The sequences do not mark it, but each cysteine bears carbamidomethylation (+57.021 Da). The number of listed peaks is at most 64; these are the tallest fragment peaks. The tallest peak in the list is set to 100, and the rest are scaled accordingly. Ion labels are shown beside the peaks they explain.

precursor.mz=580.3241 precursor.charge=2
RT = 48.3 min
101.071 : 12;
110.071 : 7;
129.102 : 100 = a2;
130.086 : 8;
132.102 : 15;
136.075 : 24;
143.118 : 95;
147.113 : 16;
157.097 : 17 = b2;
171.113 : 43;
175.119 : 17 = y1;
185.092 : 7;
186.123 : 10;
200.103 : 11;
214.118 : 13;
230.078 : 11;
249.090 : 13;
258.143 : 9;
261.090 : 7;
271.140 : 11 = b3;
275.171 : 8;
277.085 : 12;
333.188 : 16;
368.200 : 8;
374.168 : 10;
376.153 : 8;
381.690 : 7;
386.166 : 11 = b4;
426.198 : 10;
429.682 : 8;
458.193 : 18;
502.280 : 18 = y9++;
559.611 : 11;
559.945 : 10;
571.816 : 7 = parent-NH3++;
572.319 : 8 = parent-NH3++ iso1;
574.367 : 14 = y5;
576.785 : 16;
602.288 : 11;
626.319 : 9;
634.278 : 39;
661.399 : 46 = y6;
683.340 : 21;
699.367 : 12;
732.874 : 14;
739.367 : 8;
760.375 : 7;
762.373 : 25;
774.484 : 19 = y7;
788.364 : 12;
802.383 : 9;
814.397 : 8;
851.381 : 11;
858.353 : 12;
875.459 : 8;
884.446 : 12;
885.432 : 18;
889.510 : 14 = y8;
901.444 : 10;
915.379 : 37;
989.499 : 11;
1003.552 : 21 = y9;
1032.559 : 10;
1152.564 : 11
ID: GVNDLSSALKR (high)
PTMs: none
Chemical formula: C48H86N16O17
Theoretical neutral mass: 1158.6357 Da
Bonds covered: 6 of 10
Measured neutral mass: 1158.634 Da
Order not fixed by the main ion series: G1-V2, S7-K10
Probable co-eluting peptide: M[+15.9949]EVNVYNIKGEDTGR/3 at m/z 580.95, with b2 277.085, y3 333.188, b3 376.153, y6 634.278, y7 762.373, y8 875.459, y9 989.499, y10 1152.564

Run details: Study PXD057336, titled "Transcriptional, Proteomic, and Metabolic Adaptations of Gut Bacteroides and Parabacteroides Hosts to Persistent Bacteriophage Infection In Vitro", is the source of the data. Proteins were subjected to digestion with trypsin. Measured on Orbitrap Exploris 480 (HCD).